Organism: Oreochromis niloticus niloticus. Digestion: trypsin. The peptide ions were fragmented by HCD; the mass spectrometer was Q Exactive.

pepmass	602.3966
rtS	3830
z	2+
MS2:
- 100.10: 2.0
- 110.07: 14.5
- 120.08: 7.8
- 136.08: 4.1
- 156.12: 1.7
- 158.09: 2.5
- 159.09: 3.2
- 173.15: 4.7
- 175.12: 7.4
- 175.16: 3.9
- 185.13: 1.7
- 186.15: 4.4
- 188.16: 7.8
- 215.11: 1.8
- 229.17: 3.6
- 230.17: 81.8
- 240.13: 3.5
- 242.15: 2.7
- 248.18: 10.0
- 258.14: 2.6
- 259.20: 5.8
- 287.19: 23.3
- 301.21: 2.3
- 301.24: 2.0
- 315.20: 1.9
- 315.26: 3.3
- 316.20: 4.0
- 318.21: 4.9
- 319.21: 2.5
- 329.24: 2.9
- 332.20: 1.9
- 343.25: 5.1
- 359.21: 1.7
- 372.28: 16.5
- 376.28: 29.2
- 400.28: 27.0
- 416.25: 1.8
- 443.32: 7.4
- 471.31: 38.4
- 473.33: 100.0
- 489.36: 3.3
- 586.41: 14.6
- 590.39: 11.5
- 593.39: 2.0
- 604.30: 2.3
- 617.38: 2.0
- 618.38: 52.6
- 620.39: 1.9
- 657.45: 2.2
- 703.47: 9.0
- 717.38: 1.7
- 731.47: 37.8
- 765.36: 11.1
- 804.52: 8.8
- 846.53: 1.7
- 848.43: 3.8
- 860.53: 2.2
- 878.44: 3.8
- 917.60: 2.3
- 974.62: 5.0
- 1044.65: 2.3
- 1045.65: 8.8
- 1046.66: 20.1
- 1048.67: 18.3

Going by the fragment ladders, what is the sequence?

The precursor m/z of 602.3966 at charge 2+ translates to a neutral mass of 1202.779 Da.

y ions read from the C-terminal end; the starting point is water plus a proton (19.018):
y1 376.28: +357.26 = K(+229.16)
y2 473.33: +97.05 = P
y3 586.41: +113.08 = L/I
y5 804.52: +218.11 = possibly A + F (order not shown)
y6 917.60: +113.08 = L/I
Last y ion to whole peptide (MH+): 286.19 = G with the terminal +229.16

b series (read from the N-terminus; start 1.007, a proton):
b1 287.19: +286.18 = G with the terminal +229.16
b2 400.28: +113.09 = L/I
b3 471.31: +71.03 = A
b4 618.38: +147.07 = F
b5 731.47: +113.09 = L/I
Remainder from the last b ion to MH+ minus water: 454.31 = possibly K(+229.16) + P (order not shown)

Match = (tmt)-GLAFLPK(tmt), mass (calc.) = 1202.779 Da. Caveat: nothing in these steps tells L from I.

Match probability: 95%
Peak assignments:
376.28	y1
473.33	y2
586.41	y3
804.52	y5
917.60	y6
287.19	b1
400.28	b2
471.31	b3
618.38	b4
731.47	b5
259.20	a1
372.28	a2
443.32	a3
590.39	a4
703.47	a5
593.39	precursor-H2O²⁺
185.13	int(LA)
332.20	int(LAF)
120.08	imm(F)
230.17	tag ion